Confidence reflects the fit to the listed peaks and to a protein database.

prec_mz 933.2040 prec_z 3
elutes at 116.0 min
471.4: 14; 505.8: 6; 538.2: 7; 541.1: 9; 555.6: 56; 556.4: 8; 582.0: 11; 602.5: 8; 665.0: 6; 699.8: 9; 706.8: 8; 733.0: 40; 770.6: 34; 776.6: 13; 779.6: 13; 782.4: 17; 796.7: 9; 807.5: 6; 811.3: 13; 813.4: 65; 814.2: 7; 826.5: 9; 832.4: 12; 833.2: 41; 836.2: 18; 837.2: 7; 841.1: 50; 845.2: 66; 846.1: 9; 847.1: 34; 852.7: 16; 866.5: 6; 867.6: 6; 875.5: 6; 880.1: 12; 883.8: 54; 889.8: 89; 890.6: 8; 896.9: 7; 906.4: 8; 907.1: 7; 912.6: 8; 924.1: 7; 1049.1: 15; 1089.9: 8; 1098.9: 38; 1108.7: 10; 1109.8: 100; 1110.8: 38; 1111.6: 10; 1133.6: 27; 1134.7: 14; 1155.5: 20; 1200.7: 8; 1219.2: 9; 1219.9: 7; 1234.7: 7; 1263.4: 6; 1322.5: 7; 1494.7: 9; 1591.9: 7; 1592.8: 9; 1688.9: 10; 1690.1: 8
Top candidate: [TMT6plex]-GIK[TMT6plex]PSPAPPPYTPPTHVLQTQI
How sure: very strong, 99%
Modifications: a TMT 6/10/11-plex tag on the N-terminus and a TMT 6/10/11-plex tag on K3
Explained intensity: 64%
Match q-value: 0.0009
Observed mass: 2796.590 Da
Fragment ions: 602.5 is y5 | 1133.6 is y10 | 1234.7 is y11 | 1494.7 is y13 | 1591.9 is y14 | 796.7 is y14^2+ | 1688.9 is y15 | 845.2 is y15^2+ | 1109.8 is b7 | 555.6 is b7^2+ | 782.4 is b11^2+ | 833.2 is b12^2+ | 1049.1 is b16^2+ | 1098.9 is b17^2+ | 733.0 is b17^3+ | 1155.5 is b18^2+ | 770.6 is b18^3+ | 1219.2 is b19^2+ | 813.4 is b19^3+ | 847.1 is b20^3+ | 889.8 is b21^3+ | 471.4 is b5^2+ or y4-18 | 699.8 is y12^2+ or b16^3+ | 1110.8 is b7 isotope | 1134.7 is y10 isotope

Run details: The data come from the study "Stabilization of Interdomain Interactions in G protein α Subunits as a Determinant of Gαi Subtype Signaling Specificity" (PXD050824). Species of origin: Homo sapiens. The protein sample was treated with trypsin for digestion. Mass spectrometer: Orbitrap Fusion. Fragmentation method: CID. Expect fragment mass errors of up to 0.5 m/z.